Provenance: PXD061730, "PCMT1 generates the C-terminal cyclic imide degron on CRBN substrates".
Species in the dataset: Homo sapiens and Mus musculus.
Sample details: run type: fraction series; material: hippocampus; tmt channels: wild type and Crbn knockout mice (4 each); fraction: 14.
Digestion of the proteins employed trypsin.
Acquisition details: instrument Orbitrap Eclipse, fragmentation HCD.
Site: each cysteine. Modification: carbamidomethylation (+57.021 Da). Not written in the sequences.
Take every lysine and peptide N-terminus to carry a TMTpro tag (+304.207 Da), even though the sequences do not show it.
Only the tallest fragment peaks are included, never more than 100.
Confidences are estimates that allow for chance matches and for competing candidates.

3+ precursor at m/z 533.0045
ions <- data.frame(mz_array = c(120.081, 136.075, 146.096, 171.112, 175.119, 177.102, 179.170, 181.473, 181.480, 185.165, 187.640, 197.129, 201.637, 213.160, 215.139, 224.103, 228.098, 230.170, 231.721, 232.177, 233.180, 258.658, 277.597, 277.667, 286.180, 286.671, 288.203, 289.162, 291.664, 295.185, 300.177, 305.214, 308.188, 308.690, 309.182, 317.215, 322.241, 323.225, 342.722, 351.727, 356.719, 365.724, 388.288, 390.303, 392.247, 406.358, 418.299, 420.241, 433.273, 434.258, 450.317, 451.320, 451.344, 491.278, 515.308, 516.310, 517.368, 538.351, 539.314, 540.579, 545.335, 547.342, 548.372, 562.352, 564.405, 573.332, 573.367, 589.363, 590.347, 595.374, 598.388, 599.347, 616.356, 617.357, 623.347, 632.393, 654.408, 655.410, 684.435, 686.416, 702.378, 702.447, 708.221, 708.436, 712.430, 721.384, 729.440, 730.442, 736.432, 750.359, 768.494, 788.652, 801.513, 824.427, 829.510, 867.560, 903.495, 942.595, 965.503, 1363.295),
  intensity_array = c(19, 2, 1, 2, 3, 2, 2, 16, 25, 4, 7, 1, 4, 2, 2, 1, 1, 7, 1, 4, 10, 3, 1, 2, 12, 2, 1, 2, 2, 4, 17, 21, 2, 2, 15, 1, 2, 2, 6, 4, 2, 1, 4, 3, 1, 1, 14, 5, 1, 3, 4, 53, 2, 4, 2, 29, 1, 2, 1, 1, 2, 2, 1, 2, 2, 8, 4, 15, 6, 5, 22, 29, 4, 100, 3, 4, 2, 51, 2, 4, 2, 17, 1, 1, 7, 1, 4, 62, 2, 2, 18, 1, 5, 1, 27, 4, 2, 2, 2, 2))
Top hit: PNTLVLGFK (confidence 0.99)
Modified residues: only the fixed ones
Elemental formula: C63[13C]14H127N13[15N]4O18
Error: +1.3 ppm
Explained intensity: 63%
Bonds covered: 7 of 8
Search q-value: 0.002
Neutral mass: 1595.992 Da
Fragment ions:
- immonium F, 120.081
- internal-LG, 171.112
- internal-LV-CO, 185.165
- internal-TL-H2O, 197.129
- internal-LV, 213.160
- internal-TL, 215.139
- intact tag, 305.214
- y1, 451.320
- b2, 516.310
- a3, 589.363
- y2, 598.388
- b3-H2O, 599.347
- b3, 617.357
- y3, 655.410
- a4, 702.447
- b4-H2O, 712.430
- b4, 730.442
- y4, 768.494
- a5, 801.513
- b5, 829.510
- y5, 867.560
- b6, 942.595